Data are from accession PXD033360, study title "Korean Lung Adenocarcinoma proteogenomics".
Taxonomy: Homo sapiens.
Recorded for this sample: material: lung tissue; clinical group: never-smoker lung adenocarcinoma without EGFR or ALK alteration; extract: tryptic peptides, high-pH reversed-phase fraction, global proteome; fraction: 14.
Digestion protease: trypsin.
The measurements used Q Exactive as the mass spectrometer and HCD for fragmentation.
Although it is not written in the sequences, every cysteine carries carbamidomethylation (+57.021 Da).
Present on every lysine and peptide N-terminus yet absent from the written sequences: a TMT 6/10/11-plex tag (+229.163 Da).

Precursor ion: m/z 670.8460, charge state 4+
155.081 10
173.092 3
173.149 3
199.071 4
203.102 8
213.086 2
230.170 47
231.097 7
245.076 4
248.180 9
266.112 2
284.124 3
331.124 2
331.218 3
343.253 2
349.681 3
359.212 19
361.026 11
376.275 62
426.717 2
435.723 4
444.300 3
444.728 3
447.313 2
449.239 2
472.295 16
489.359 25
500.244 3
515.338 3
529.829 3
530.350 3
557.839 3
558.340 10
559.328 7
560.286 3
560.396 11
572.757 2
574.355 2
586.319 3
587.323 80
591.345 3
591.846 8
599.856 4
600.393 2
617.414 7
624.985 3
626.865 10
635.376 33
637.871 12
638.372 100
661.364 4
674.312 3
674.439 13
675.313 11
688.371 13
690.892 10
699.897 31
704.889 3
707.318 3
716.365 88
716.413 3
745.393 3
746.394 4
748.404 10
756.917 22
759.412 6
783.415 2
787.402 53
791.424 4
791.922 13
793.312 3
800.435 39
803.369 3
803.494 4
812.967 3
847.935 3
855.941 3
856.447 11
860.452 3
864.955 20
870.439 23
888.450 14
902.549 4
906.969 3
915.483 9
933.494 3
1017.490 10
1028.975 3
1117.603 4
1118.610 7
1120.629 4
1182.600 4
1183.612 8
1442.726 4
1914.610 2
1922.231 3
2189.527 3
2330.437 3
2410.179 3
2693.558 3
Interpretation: ELDEATESNEAM(ox)GREVNALK
Reliability: confident, 99%
Next best: none
Modifications: oxidation on M12 | Monoisotopic mass: 2679.3427 Da | Mass error: +4.5 ppm | Share of listed intensity explained: 51% | Backbone bonds with an ion: 14 of 19 | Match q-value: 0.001 | From protein: Myosin-11 (MYH11, P35749) | Protein positions: 1906-1925 | Species: Homo sapiens | Measured neutral mass: 2679.355 Da | Order not fixed by the main ion series: S8-M12, E15-V16
Fragment ions:
155.081  int. AT-18
173.092  int. AT
203.102  int. TE-28
213.086  int. TE-18
230.170  cleaved tag
231.097  int. TE
245.076  int. DE
331.124  int. ESN
331.218  a1
359.212  b1
376.275  y1
444.300  a2
472.295  b2
489.359  y2
529.829  y7(2+)
558.340  y8(2+)
559.328  a3
560.396  y3
587.323  b3
674.439  y4
688.371  a4
716.365  b4
759.412  a5
787.402  b5
860.452  a6
870.439  b6-18
888.450  b6
902.549  y6
1017.490  b7